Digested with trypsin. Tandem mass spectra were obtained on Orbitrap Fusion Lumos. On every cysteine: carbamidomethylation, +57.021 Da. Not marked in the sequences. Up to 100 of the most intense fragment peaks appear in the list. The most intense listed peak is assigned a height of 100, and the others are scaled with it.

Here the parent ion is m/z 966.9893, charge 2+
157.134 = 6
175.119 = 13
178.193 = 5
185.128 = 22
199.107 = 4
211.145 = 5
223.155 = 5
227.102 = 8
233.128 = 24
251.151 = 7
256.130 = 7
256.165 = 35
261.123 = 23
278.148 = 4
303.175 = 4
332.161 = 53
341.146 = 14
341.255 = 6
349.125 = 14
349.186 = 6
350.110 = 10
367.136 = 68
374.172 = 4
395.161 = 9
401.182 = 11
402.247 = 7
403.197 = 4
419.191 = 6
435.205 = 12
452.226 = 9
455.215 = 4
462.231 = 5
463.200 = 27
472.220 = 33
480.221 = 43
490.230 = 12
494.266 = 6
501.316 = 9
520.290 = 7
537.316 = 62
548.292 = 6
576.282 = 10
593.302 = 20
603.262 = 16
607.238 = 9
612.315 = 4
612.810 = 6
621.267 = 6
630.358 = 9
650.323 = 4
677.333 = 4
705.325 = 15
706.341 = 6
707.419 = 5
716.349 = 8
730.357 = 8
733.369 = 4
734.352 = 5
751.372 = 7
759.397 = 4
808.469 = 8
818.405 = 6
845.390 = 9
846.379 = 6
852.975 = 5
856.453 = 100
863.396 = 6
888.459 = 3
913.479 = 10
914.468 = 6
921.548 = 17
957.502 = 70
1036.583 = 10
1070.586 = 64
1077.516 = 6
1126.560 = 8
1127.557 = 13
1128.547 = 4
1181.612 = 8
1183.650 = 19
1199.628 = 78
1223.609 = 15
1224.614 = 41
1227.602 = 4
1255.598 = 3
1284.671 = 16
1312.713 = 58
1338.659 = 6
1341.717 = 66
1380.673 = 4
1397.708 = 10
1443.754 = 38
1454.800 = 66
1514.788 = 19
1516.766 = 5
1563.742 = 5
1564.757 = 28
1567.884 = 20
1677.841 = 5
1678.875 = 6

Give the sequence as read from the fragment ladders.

With a charge of 2+, the precursor at m/z 966.9893 amounts to 1931.964 Da as a neutral molecule.

y ions in order from the C-terminus, measured from water plus a proton (19.018):
y1 175.119: +156.101 = R
y2 303.175: +128.056 = Q
y3 402.247: +99.072 = V
y4 501.316: +99.069 = V
y5 630.358: +129.042 = E
y6 759.397: +129.039 = E
y7 856.453: +97.056 = P
y8 957.502: +101.049 = T
y9 1070.586: +113.084 = L/I
y10 1199.628: +129.042 = E
y11 1312.713: +113.085 = L/I
y12 1443.754: +131.041 = M
y13 1514.788: +71.034 = A
y14 1677.841: +163.053 = Y
Intact peptide (MH+) less the final y ion: 255.13 = a gap (residues unknown)

b series, reading in from the N-terminus, initial value a proton (1.007):
b 256.130: +255.123 = a gap (residues unknown)
b 419.191: +163.061 = Y
b 490.230: +71.039 = A
b 621.267: +131.037 = M
b 734.352: +113.085 = L/I
b 863.396: +129.044 = E

So far the sequence reads {255.123}YAMLELTPEEVVQR, with masses in place of the unread parts. L = Leu or Ile.

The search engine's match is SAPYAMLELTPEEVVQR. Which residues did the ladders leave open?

The gap of 255.123 is SAP, calculated 255.122.
Whole peptide: calculated 1931.966 Da, measured 1931.964.

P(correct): 99%
Fragment ions: [(175.119, "y1"), (256.130, "b3"), (303.175, "y2"), (332.161, "internal-APY"), (374.172, "internal-MLE"), (401.182, "b4-H2O"), (402.247, "y3"), (403.197, "internal-APYA"), (419.191, "b4"), (455.215, "internal-PEEV"), (463.200, "internal-PYAM"), (472.220, "b5-H2O"), (490.230, "b5"), (501.316, "y4"), (576.282, "internal-PYAML"), (603.262, "b6-H2O"), (621.267, "b6"), (630.358, "y5"), (705.325, "internal-PYAMLE"), (716.349, "b7-H2O"), (734.352, "b7"), (759.397, "y6"), (845.390, "b8-H2O"), (856.453, "y7"), (863.396, "b8"), (914.468, "y16-H2O²⁺"), (957.502, "y8"), (1070.586, "y9"), (1181.612, "y10-H2O"), (1199.628, "y10"), (1312.713, "y11"), (1443.754, "y12"), (1514.788, "y13"), (1677.841, "y14")]
Probable second peptide in the scan: DNHLLGTFDLTGIPPAPR, charge 2, m/z 967.51; its peaks: b3 367.136, b4 480.221, y5 537.316, b5 593.302, b6 650.323, y7 707.419, b7 751.372, y8 808.469, y9 921.548, y10 1036.583, b10 1126.560, y11 1183.650, b11 1227.602, y13 1341.717, b13 1397.708, y14 1454.800, y15 1567.884